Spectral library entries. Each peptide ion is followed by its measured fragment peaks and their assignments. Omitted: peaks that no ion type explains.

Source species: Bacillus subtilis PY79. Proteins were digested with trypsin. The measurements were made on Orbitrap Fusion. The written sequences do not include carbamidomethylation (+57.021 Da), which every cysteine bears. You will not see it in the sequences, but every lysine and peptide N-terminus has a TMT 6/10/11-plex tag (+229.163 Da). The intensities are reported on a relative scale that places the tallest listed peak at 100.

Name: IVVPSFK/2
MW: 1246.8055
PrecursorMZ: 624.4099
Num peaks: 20
230.171 50 tag ion
315.261 22 a1
343.256 38 b1
354.219 1 y4++
376.277 13 y1
414.330 7 a2
442.325 55 b2
513.399 7 a3
523.346 11 y2
541.393 34 b3
592.370 1 y3-H2O
610.379 9 y3
689.421 3 y4-H2O
707.432 100 y4
725.479 2 b5
806.501 21 y5
844.554 1 a6
872.546 1 b6
905.569 16 y6
1247.818 62 parent
Match confidence: near certain

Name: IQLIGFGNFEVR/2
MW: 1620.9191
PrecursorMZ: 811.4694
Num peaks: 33
120.081 25 Imm-F
158.093 7 y1-NH3
175.120 33 y1
230.171 100 tag ion
257.162 8 y2-NH3
274.189 43 y2
277.120 6 internal FE
315.261 39 a1
319.141 6 internal FGN
343.256 40 b1
443.320 9 a2
471.315 76 b2
556.405 19 a3
584.400 52 b3
647.318 8 y5-NH3
669.489 7 a4
697.485 32 b4
721.366 9 y6
754.506 36 b5
868.436 8 y7
873.580 8 a6
901.575 10 b6
908.431 8 y8-NH3
925.457 46 y8
958.596 14 b7
1038.541 35 y9
1072.639 24 b8
1151.625 31 y10
1261.674 6 y11-H2O
1262.660 17 y11-NH3
1279.684 45 y11
1348.753 6 b10
1621.935 66 parent
Match confidence: near certain

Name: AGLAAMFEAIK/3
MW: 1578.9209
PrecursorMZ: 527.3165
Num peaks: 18
120.081 51 Imm-F
230.171 28 tag ion
249.124 6 internal FE-CO
277.119 10 internal FE
376.277 90 y1
471.314 13 b3
489.362 40 y2
542.352 43 b4
560.399 52 y3
585.395 9 a5
613.390 100 b5
671.432 6 y4-H2O
689.442 20 y4
716.436 9 a6
744.431 75 b6
836.511 8 y5
891.500 10 b7
1020.543 8 b8
Match confidence: near certain